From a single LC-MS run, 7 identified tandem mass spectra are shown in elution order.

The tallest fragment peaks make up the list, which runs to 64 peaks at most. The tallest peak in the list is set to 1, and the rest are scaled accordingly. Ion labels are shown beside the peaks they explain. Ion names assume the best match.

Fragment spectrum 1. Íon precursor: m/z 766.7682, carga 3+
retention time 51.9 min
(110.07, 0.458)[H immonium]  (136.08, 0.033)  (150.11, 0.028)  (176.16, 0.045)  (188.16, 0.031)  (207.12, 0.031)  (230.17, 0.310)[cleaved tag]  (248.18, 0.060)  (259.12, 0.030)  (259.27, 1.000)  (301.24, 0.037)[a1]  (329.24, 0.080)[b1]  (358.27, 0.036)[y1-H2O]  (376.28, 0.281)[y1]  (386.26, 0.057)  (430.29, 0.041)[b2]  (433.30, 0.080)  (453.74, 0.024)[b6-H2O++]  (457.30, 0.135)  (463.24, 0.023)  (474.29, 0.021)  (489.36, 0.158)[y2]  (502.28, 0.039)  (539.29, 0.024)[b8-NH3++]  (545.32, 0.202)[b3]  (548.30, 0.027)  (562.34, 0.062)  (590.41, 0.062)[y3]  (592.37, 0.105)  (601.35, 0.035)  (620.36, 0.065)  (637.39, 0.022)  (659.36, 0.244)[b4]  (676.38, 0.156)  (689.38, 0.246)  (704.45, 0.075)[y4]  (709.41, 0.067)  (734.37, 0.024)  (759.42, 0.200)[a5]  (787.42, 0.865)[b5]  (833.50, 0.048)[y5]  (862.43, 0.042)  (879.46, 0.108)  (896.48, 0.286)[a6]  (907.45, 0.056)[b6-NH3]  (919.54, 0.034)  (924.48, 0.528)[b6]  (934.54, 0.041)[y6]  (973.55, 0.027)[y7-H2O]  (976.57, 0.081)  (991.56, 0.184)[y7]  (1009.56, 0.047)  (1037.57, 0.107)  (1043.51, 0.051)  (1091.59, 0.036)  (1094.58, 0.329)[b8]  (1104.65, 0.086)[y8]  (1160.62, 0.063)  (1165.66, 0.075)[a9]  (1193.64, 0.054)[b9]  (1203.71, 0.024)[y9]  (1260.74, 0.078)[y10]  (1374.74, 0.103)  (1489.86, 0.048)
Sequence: [TMT6plex]-VTDNQHIGVIGTENTIK[TMT6plex] at M+1, probability 99%
Modified residues: a TMT 6/10/11-plex tag on the N-terminus and a TMT 6/10/11-plex tag on K17
Matched intensity: 61%
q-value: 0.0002
Source protein: Glutamate racemase 1 (racE, P94556)
Organism: Bacillus subtilis
Order not shown by the fragments: none

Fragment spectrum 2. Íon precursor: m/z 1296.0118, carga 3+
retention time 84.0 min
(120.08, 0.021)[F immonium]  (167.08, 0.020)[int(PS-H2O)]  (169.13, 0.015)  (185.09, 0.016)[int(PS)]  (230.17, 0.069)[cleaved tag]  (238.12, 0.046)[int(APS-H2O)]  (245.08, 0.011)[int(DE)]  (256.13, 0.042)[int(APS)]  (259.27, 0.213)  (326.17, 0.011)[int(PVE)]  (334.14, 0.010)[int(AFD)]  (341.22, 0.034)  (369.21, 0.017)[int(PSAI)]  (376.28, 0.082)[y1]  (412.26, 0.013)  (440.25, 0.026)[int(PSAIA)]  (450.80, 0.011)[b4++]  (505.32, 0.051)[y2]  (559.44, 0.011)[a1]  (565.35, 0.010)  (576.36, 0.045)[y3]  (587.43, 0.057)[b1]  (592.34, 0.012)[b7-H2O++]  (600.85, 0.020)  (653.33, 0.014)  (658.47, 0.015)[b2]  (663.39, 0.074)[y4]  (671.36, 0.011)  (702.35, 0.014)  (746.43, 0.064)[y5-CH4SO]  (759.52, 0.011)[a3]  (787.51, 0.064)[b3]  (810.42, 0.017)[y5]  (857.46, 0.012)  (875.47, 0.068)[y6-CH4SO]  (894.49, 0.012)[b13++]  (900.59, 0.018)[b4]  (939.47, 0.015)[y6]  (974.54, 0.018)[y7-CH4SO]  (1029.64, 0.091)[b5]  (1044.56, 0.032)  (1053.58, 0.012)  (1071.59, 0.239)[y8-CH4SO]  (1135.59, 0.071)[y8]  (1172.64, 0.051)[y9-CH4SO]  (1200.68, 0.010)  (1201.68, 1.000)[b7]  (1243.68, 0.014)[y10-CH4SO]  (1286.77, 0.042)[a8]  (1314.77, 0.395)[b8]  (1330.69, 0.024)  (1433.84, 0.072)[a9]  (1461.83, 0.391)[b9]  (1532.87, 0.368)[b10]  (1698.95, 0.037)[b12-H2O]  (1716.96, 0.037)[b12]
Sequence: [TMT6plex]-K[TMT6plex]AELEGDIFAPSAIAFDEQSATPVEM[Oxidation]SAEK[TMT6plex] at M+1, probability 98%
Modified residues: a TMT 6/10/11-plex tag on the N-terminus, a TMT 6/10/11-plex tag on K1, oxidation on M26 and a TMT 6/10/11-plex tag on K30
Matched intensity: 90%
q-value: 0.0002
Source protein: NADPH dehydrogenase (namA, P54550)
Organism: Bacillus subtilis
Order not shown by the fragments: G6-D7, P11-S12, I14-T22, P23-V24

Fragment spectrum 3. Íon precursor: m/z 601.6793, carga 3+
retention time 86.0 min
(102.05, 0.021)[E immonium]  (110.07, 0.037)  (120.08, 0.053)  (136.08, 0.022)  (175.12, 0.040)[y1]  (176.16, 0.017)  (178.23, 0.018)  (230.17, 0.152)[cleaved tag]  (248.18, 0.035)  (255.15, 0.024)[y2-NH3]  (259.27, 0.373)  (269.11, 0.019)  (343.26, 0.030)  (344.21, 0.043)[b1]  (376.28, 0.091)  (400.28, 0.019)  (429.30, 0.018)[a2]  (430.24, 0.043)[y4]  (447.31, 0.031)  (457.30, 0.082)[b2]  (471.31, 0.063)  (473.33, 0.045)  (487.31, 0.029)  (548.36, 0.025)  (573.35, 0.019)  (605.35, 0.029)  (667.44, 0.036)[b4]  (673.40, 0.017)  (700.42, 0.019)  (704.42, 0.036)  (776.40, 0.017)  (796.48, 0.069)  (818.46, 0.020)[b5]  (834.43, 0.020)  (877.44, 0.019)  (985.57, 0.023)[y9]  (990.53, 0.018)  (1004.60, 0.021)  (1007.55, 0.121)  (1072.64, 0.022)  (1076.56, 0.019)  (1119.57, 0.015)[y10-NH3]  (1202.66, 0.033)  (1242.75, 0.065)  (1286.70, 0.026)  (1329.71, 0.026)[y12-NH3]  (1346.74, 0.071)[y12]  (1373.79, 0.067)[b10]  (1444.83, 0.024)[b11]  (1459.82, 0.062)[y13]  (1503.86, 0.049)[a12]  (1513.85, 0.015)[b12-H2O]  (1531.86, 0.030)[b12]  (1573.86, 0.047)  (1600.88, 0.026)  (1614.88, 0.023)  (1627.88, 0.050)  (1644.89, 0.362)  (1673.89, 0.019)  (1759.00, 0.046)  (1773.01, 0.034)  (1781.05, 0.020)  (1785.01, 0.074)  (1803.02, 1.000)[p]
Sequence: [TMT6plex]-NLPLELTLVEASPR plus a sodium ion in place of a proton (+21.982 Da), site not determined, probability 90%
Source protein: Coproporphyrinogen III oxidase (cgoX, P32397)
Organism: Bacillus subtilis

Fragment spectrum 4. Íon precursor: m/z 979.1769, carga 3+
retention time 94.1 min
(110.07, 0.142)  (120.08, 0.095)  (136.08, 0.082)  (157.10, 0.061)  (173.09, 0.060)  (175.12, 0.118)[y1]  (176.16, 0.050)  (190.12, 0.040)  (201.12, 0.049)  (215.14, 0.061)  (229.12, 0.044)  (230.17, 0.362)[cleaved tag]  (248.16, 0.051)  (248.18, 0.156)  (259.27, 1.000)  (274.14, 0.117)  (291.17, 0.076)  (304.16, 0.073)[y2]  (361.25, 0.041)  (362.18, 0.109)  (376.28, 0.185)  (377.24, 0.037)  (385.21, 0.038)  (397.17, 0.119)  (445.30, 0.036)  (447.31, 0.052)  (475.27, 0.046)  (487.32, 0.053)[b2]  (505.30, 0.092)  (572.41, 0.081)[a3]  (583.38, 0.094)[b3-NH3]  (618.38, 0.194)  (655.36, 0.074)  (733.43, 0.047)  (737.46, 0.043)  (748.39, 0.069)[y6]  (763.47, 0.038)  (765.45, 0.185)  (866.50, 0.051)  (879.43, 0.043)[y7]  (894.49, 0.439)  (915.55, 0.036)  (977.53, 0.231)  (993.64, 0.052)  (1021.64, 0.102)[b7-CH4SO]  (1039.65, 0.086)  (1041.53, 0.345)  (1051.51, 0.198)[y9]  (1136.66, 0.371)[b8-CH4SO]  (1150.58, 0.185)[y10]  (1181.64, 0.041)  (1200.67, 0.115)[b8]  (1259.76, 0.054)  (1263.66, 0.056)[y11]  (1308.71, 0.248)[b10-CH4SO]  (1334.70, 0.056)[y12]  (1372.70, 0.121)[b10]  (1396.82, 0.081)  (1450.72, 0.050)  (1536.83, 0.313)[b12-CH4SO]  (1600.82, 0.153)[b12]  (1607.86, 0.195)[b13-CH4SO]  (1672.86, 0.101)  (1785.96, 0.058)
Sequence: [TMT6plex]-TRIPM[Oxidation]LQN[Deamidated]GDIDAIVATMTITEER at M+1, probability 85%; else anything else, probability 15%
Modified residues: a TMT 6/10/11-plex tag on the N-terminus, oxidation on M5 and deamidation on N8
Matched intensity: 37%
Source protein: ABC transporter glutamine-binding protein GlnH (glnH, O34563)
Organism: Bacillus subtilis
Order not shown by the fragments: T1-R2, I3-N8, G9-D10, I11-D12, A16-T17, T19-E22

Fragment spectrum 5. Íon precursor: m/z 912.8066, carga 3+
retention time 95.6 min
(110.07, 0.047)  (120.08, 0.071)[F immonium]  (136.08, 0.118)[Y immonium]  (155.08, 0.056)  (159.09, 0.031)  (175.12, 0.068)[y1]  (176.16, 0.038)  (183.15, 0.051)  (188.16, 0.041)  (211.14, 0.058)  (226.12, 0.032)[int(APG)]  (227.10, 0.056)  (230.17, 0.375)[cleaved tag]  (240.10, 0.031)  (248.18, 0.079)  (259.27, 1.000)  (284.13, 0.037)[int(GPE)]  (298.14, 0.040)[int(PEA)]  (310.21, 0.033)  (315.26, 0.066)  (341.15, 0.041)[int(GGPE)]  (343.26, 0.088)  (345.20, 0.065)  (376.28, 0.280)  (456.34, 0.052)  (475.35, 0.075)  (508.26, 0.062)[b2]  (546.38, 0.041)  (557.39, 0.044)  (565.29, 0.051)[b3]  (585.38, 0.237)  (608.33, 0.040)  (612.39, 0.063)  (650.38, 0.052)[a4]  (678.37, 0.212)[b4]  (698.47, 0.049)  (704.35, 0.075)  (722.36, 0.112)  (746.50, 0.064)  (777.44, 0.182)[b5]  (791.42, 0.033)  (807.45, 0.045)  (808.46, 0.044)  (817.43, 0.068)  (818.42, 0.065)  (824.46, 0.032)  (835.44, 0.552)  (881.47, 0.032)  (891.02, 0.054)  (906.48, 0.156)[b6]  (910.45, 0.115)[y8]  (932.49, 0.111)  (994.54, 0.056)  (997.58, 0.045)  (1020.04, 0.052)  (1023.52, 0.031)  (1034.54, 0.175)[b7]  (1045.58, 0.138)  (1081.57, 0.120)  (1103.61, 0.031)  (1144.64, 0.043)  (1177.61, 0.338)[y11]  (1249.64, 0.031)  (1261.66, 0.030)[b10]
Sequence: [TMT6plex]-YDGLVEQIGGPEAPGIGFAMSIER at M+1, probability 90%
Modified residues: a TMT 6/10/11-plex tag on the N-terminus
Matched intensity: 33%
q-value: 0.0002
Source protein: Histidine--tRNA ligase (hisS, O32039)
Organism: Bacillus subtilis
Order not shown by the fragments: Y1-D2, I8-G10, P11-A13, P14-I16, G17-E23

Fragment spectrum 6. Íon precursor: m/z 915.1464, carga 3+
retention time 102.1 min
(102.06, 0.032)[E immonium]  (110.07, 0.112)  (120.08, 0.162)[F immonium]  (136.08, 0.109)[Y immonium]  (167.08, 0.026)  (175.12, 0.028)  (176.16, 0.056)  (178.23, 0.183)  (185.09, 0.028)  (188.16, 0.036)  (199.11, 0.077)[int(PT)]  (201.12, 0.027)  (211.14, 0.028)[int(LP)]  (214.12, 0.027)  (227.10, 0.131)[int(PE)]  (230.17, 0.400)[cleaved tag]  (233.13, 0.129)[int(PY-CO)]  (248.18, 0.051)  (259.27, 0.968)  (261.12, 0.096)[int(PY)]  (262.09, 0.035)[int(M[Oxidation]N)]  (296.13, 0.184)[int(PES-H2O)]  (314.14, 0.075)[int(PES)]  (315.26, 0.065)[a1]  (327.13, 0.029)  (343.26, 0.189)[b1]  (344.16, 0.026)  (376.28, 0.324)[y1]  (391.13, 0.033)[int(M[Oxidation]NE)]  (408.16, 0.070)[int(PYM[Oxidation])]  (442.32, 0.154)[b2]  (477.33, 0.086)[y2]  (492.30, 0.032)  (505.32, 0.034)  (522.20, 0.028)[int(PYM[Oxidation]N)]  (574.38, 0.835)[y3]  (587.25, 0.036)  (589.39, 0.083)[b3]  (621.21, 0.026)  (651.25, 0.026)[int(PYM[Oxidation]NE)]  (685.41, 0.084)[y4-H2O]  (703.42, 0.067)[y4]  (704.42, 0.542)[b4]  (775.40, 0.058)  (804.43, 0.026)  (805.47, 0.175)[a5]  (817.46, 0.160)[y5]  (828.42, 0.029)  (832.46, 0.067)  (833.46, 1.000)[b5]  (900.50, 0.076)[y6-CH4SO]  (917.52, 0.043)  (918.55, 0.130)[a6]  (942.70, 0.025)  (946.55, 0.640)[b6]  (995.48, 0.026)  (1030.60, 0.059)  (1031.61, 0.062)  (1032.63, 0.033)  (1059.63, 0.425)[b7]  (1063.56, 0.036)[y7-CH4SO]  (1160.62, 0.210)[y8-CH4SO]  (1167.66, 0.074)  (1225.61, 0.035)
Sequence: [TMT6plex]-LVFN[Deamidated]EILPESFPYM[Oxidation]NEPTK[TMT6plex], probability 99%
Modified residues: a TMT 6/10/11-plex tag on the N-terminus, deamidation on N4, oxidation on M14 and a TMT 6/10/11-plex tag on K19
Matched intensity: 75%
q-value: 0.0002
Source protein: DNA-directed RNA polymerase subunit beta' (rpoC, P37871)
Organism: Bacillus subtilis
Order not shown by the fragments: P8-M14

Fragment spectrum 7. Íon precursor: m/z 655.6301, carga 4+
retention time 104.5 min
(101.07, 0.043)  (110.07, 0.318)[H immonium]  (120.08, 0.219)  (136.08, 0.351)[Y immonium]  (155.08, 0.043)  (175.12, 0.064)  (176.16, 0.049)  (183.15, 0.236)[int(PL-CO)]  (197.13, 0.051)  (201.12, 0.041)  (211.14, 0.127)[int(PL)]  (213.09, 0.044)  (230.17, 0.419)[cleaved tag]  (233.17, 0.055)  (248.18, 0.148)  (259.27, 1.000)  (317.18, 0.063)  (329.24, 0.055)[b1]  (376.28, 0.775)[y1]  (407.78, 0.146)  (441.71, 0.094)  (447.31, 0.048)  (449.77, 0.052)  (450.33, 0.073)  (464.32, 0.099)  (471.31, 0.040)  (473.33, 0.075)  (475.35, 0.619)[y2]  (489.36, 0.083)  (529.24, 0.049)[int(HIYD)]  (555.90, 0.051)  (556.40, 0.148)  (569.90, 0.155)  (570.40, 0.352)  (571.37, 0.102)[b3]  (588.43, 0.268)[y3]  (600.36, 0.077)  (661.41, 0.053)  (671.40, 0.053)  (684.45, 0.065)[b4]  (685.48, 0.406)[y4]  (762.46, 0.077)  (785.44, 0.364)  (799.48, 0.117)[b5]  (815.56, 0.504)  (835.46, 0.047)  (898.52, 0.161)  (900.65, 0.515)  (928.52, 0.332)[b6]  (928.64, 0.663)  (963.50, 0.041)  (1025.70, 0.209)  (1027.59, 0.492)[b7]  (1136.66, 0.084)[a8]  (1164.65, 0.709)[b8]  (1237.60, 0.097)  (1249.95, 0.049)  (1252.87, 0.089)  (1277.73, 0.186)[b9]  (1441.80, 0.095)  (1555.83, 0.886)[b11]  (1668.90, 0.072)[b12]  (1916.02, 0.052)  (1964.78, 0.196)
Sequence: [TMT6plex]-VLELDEVHIYDLYTPLVK[TMT6plex] at M+2, probability 99%
Modified residues: a TMT 6/10/11-plex tag on the N-terminus and a TMT 6/10/11-plex tag on K18
Matched intensity: 50%
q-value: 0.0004
Source protein: Oligopeptidase PepF (pepF, O31605)
Organism: Bacillus subtilis
Order not shown by the fragments: L2-E3, Y10-D11, Y13-T14

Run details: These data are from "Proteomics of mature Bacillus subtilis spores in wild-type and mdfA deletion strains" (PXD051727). This sample is of Bacillus subtilis PY79 origin. Conditions of this sample: strain: PY79; material: mature spores; extract: high pH reversed-phase peptide fraction; fraction: 4. Proteins were cut into peptides with trypsin. The instrument in this experiment was Orbitrap Fusion.